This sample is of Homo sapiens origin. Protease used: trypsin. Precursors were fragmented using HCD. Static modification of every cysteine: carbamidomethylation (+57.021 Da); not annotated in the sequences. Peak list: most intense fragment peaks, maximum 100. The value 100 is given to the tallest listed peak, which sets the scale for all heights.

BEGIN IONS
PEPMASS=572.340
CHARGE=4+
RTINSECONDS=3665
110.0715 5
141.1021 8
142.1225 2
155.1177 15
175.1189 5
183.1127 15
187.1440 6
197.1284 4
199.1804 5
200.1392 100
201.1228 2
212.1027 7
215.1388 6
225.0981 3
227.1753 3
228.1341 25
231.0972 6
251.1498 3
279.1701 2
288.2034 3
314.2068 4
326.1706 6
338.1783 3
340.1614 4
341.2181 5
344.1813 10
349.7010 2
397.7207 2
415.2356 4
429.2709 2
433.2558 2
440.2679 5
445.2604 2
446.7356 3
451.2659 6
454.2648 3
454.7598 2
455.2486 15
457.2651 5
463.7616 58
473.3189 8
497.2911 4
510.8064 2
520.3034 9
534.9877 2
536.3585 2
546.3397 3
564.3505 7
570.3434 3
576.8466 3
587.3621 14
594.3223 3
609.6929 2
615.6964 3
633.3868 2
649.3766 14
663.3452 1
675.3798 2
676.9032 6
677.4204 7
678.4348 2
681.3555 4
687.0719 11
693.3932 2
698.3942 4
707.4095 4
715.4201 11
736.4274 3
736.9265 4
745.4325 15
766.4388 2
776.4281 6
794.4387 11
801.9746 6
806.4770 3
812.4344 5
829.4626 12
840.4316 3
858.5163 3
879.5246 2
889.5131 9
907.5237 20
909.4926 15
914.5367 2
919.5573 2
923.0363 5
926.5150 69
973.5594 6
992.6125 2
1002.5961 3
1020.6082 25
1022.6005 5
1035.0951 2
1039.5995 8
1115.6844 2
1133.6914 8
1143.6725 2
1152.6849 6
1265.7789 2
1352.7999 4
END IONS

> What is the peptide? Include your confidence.
NIITEIIHSILLPNQNGKLR
Certainty: secure, 99%
Alternative assignments: -

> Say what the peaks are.
immonium H = 110.0715 | y1 = 175.1189 | int. SI-H2O = 183.1127 | int. IT-CO = 187.1440 | int. IT-H2O = 197.1284 | int. II-CO = 199.1804 | a2 = 200.1392 | int. SI = 201.1228 | int. PN = 212.1027 | int. IT = 215.1388 | int. HS = 225.0981 | int. II = 227.1753 | b2 = 228.1341 | int. TE = 231.0972 | int. IH = 251.1498 | y2 = 288.2034 | int. SIL = 314.2068 | int. ITE-H2O = 326.1706 | int. PNQ = 340.1614 | b3 = 341.2181 | int. ITE = 344.1813 | y6-NH3²⁺ = 349.7010 | y7²⁺ = 415.2356 | int. IIHS = 451.2659 | y8-NH3²⁺ = 455.2486 | int. IITE = 457.2651 | y8²⁺ = 463.7616 | y4 = 473.3189 | y13³⁺ = 497.2911 | y9²⁺ = 520.3034 | y14³⁺ = 534.9877 | y10²⁺ = 576.8466 | y5 = 587.3621 | y16³⁺ = 615.6964 | y11²⁺ = 633.3868 | y17³⁺ = 649.3766 | y12²⁺ = 676.9032 | y18³⁺ = 687.0719 | y6-NH3 = 698.3942 | y6 = 715.4201 | y13-H2O²⁺ = 736.4274 | y13-NH3²⁺ = 736.9265 | y13²⁺ = 745.4325 | y14²⁺ = 801.9746 | y7-NH3 = 812.4344 | y7 = 829.4626 | y15²⁺ = 858.5163 | y8-NH3 = 909.4926 | y16²⁺ = 923.0363 | y8 = 926.5150 | y17²⁺ = 973.5594 | y9 = 1039.5995 | precursor²⁺ = 1143.6725 | y10 = 1152.6849 | y11 = 1265.7789 | y12 = 1352.7999

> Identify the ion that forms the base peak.
The peak at m/z 200.1392 comes from a2, that is, the first 2 residues (NI), charge 1+, minus CO.

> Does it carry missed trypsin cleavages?
It contains 1, located after K18.

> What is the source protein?
BPI fold-containing family B member 1 (BPIFB1, Q8TDL5), residues 424 to 443.